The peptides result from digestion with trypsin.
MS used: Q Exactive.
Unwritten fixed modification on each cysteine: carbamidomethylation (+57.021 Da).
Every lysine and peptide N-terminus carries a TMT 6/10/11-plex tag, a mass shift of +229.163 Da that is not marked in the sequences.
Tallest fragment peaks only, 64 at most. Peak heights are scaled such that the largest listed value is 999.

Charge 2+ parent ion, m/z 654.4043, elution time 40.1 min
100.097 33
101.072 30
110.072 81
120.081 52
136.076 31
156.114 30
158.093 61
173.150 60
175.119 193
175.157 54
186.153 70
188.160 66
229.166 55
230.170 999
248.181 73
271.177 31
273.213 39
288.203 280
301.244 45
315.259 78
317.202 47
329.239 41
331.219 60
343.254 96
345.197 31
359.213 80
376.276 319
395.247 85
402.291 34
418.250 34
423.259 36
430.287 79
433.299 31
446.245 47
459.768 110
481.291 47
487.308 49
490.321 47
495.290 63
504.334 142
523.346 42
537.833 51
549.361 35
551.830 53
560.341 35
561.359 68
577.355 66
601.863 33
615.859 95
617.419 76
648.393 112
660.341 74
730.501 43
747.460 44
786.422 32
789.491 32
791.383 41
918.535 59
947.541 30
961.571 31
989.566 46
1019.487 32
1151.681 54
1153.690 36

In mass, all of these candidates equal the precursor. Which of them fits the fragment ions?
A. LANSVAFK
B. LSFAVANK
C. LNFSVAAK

Option B. Matches among the b and y ions: 3 for A, 8 for B and 3 for C.

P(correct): 0.99
Matched peaks:
* 120.08 = imm F
* 230.17 = cleaved tag
* 315.26 = a1+
* 343.25 = b1+
* 376.28 = y1+
* 402.29 = a2+
* 430.29 = b2+
* 490.32 = y2+
* 549.36 = a3+
* 561.36 = y3+
* 577.36 = b3+
* 648.39 = b4+
* 747.46 = b5+